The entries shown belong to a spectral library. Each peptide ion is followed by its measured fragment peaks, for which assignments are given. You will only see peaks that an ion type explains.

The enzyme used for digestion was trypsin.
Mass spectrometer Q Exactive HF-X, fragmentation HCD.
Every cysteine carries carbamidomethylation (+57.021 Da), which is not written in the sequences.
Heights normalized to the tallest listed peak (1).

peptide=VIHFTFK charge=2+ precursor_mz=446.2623
340.186 1.00 y5^2+ / 185.167 0.95 a2 / 679.365 0.71 y5 / 129.104 0.70 y1-H2O / 147.115 0.51 y1
110.073 0.51 H immonium / 542.304 0.44 y4 / 285.138 0.38 internal HF / 130.088 0.36 y1-NH3 / 120.083 0.35 F immonium
395.234 0.27 y3 / 396.729 0.25 y6^2+ / 350.224 0.22 b3 / 294.185 0.19 y2 / 386.187 0.17 internal HFT
257.142 0.14 internal HF-CO / 213.163 0.14 b2 / 251.153 0.11 internal IH / 533.258 0.11 internal HFTF / 661.354 0.10 y5-H2O
249.126 0.06 internal FT / 524.293 0.05 y4-H2O / 580.330 0.05 b5-H2O / 398.223 0.05 internal IHF / 598.340 0.05 b5
Estimated probability: 0.99

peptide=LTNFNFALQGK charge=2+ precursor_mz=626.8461
120.083 1.00 F immonium / 187.147 0.67 a2 / 129.104 0.66 y1-H2O / 777.438 0.54 y7 / 204.137 0.52 y2
1038.551 0.44 y9 / 215.142 0.43 b2 / 516.321 0.43 y5 / 663.397 0.39 y6 / 147.115 0.37 y1
332.199 0.31 y3 / 924.506 0.30 y8 / 445.284 0.28 y4 / 197.131 0.23 b2-H2O / 311.176 0.22 b3-H2O
130.088 0.18 y1-NH3 / 315.170 0.18 y3-NH3 / 1139.592 0.17 y10 / 314.187 0.14 y3-H2O / 760.404 0.14 y7-NH3
333.161 0.13 internal NFA / 329.187 0.12 b3
Estimated probability: 0.99

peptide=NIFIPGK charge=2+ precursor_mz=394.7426
301.191 1.00 y3 / 200.142 0.65 a2 / 120.083 0.15 F immonium / 561.346 0.13 y5 / 147.115 0.10 y1
129.104 0.10 y1-H2O / 414.277 0.10 y4 / 204.137 0.10 y2 / 228.137 0.08 b2 / 130.088 0.05 y1-NH3
283.180 0.04 y3-H2O / 375.207 0.02 b3 / 186.126 0.02 y2-H2O
Estimated probability: 0.99